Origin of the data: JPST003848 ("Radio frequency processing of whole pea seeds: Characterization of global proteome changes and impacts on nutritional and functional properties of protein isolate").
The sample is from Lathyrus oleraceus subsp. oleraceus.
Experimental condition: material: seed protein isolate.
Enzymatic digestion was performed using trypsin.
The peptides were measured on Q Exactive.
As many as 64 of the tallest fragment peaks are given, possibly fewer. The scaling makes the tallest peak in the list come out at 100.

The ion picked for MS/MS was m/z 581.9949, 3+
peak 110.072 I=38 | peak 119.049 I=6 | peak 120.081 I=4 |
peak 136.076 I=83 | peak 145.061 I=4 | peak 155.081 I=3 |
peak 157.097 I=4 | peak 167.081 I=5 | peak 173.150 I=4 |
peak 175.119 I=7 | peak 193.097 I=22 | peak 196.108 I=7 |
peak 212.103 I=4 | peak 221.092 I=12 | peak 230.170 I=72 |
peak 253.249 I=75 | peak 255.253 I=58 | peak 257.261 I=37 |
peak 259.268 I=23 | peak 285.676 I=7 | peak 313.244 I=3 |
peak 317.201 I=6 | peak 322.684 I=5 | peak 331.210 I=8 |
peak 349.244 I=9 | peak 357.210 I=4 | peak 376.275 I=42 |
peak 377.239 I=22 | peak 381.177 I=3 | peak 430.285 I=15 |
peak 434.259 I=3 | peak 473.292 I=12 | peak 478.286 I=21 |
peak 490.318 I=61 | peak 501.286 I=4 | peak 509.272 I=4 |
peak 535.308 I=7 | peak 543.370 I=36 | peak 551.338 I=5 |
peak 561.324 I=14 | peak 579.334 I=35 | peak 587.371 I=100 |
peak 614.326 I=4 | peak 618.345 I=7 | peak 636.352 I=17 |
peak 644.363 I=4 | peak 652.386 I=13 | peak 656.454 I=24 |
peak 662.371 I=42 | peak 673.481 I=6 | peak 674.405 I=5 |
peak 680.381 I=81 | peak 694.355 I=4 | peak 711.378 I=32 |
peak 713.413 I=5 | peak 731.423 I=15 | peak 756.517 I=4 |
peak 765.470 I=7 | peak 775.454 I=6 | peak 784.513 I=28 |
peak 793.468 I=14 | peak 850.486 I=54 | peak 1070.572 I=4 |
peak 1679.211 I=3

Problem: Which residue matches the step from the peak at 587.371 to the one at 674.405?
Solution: The interval measures 87.034 and matches serine (S), residue mass 87.032.

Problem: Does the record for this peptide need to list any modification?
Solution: Reportable modification: yes; a TMT 6/10/11-plex tag on the N-terminus and a TMT 6/10/11-plex tag on K12.

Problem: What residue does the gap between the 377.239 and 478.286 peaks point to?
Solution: It works out to 101.047, which fits threonine (T) (residue mass 101.048).

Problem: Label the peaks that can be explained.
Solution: 376.275 [y1], 490.318 [y2], 587.371 [y3], 674.405 [y4], 731.423 [y5], 377.239 [b1], 478.286 [b2], 579.334 [b3], 680.381 [b4], 793.468 [b5], 850.486 [b6], 1070.572 [b8], 473.292 [y2-NH3], 285.676 [y3-NH3 2+], 713.413 [y5-H2O], 357.210 [y5-H2O 2+], 561.324 [b3-H2O], 662.371 [b4-H2O], 775.454 [b5-H2O], 349.244 [a1], 551.338 [a3], 652.386 [a4], 765.470 [a5], 145.061 [internal GS], 193.097 [internal GY-CO], 212.103 [internal PN], 221.092 [internal GY], 120.081 [immonium F], 136.076 [immonium Y], 230.170 [whole tag]

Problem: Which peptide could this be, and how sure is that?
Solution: (tmt)-FTTTIGYGSPNK(tmt) (0.99)
Likely interfering peptide: (tmt)-SILIQHIPGPEGVR [z=3] - 175.119 [y1], 331.210 [y3], 430.285 [b2], 543.370 [b3], 614.326 [y6], 656.454 [b4], 711.378 [y7], 784.513 [b5]